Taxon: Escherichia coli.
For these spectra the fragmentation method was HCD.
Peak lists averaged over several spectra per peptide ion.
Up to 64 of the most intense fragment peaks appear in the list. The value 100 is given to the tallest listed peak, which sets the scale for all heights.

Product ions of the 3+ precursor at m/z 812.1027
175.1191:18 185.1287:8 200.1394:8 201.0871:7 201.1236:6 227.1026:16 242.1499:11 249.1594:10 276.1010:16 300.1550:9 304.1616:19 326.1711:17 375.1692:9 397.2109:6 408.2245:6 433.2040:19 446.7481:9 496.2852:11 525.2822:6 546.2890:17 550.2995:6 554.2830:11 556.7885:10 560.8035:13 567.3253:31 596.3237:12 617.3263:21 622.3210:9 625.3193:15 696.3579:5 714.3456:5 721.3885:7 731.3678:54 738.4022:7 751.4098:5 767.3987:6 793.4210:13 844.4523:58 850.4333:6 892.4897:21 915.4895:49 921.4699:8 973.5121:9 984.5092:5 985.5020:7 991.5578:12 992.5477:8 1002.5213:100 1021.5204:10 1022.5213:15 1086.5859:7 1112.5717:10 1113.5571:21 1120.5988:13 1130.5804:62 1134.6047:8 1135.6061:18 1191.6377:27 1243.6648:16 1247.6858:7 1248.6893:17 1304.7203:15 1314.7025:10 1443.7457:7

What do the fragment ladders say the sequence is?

At charge 3+, a precursor m/z of 812.1027 gives a neutral mass of 2433.286 Da.

y fragments, read from the C-terminus, starting with one water and one proton (19.018):
y1 175.1191: +156.1013 = R
y2 304.1616: +129.0425 = E
y3 433.2040: +129.0424 = E
y4 546.2890: +113.0850 = L/I
y5 617.3263: +71.0373 = A
y6 731.3678: +114.0415 = N
y7 844.4523: +113.0845 = L/I
y8 915.4895: +71.0372 = A
y9 1002.5213: +87.0318 = S
y10 1130.5804: +128.0591 = Q
y11 1243.6648: +113.0844 = L/I
y12 1314.7025: +71.0377 = A
y13 1443.7457: +129.0432 = E
MH+ minus the last y ion: 990.55 = residues left unassigned

The b ladder begins at 1.007 (a proton) and is read from the N-terminus:
b? 567.3253: +566.3180 = residues left unassigned
b? 793.4210: +226.0957 = a gap, perhaps E + P
b? 892.4897: +99.0687 = V
b? 991.5578: +99.0681 = V
b? 1120.5988: +129.0410 = E
b? 1191.6377: +71.0389 = A
b? 1304.7203: +113.0826 = L/I

Sequence with mass gaps: <gap 566.3180><gap 226.0957>VVEALQSALNALEER. Each L may be isoleucine.

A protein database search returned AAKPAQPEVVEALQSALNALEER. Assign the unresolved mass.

AAKPAQ accounts for the 566.3180 gap (calc. 566.318).
PE accounts for the 226.0957 gap (calc. 226.095).
Whole peptide: calculated 2433.286 Da, measured 2433.286.

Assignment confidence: 0.99
Peak identities: y9 (1002.5213), y10 (1130.5804), y7 (844.4523), y6 (731.3678), y8 (915.4895), b6 (567.3253), b12 (1191.6377), y10-NH3 (1113.5571), b9 (892.4897), y5 (617.3263), y3 (433.2040), y2 (304.1616), y1 (175.1191), int. PEV (326.1711), y4 (546.2890), y11 (1243.6648), int. PE (227.1026), b13 (1304.7203), int. PEVVEA (625.3193), b11 (1120.5988), b11²⁺ (560.8035), b8 (793.4210), b12²⁺ (596.3237), b10 (991.5578), b10²⁺ (496.2852), int. PEVVE (554.2830), int. LQ (242.1499), y12 (1314.7025), y10-H2O²⁺ (556.7885), y10-H2O (1112.5717), b9²⁺ (446.7481), int. VEA (300.1550), int. PAQPEV (622.3210), int. AK (200.1394), b20-H2O²⁺ (992.5477), int. AL (185.1287), int. EA (201.0871), y9-NH3 (985.5020), y13 (1443.7457), b6-NH3 (550.2995), b8²⁺ (397.2109), y6-NH3 (714.3456), y9-H2O (984.5092), b15-H2O²⁺ (751.4098)